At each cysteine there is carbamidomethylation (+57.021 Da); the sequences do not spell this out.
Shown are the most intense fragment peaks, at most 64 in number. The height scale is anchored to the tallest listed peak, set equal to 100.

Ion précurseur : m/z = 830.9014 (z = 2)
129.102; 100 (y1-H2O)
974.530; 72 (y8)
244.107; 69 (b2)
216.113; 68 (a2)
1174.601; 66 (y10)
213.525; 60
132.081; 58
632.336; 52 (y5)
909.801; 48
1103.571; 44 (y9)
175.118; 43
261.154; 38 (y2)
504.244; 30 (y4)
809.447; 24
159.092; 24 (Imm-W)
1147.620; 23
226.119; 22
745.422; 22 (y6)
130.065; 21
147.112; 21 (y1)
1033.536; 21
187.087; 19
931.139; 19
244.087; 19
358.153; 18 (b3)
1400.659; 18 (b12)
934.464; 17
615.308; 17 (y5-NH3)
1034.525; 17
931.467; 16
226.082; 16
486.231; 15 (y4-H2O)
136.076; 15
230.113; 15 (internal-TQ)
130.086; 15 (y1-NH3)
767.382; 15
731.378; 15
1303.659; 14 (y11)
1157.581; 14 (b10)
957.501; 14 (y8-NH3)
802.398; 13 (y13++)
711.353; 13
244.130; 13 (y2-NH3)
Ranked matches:
1. GWNEAETQLKENNK	near certain
Modified residues: none
Theoretical neutral mass: 1659.7853 Da
Mass error: +1.8 ppm
Matched intensity: 61%
Bond coverage: 11 of 13
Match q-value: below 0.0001
Source protein: Mitochondria-eating protein (DPMN_104258, A0A9D4HCR6)
Measured neutral mass: 1659.788 Da

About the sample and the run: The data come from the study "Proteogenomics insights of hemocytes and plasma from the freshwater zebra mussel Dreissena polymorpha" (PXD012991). The sample was obtained from Dreissena polymorpha. enzyme=trypsin. The peptides were measured on Q Exactive.